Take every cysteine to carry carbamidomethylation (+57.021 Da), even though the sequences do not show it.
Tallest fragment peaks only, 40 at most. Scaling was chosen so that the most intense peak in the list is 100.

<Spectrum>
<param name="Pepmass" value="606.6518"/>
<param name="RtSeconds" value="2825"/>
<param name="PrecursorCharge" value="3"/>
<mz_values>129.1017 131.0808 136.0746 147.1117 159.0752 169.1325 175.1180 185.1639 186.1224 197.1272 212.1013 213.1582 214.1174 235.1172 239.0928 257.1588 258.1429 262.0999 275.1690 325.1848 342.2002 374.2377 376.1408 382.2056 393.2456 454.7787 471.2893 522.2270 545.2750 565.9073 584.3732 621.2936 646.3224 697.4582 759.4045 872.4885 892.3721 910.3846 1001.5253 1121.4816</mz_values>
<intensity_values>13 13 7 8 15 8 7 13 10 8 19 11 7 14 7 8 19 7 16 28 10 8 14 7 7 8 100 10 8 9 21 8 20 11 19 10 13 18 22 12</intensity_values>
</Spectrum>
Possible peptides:
#1 SAEPHVN[Deamidated]SSPNLIPVQK - high
Formula: C79H128N22O27
Calculated mass: 1816.9319 Da
Matched intensity: 66%
Bond coverage: 10 of 16
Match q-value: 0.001
Protein: RNA-binding protein VTS1 (VTS1, Q08831)
Species: Saccharomyces cerevisiae
Residues whose order the peaks leave open: S1-A2, E3-H5, N7-S9, P10-N11
Peak identities:
mz,ion
129.1017,y1-H2O
131.0808,a2
147.1117,y1
159.0752,b2
169.1325,PV-CO internal
197.1272,PV internal
212.1013,PN internal
235.1172,PH internal
257.1588,y2-H2O
258.1429,y2-NH3
275.1690,y2
325.1848,PNL internal
374.2377,y3
454.7787,y8^2
471.2893,y4
522.2270,b5
584.3732,y5
621.2936,b6
697.4582,y6
892.3721,b9-H2O
910.3846,b9
1121.4816,b11

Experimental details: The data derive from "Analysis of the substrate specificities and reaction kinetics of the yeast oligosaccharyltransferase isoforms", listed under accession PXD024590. Source organism: Saccharomyces cerevisiae. Enzyme used for proteolysis: trypsin. The mass spectrometer used was Q Exactive, with HCD as the fragmentation method.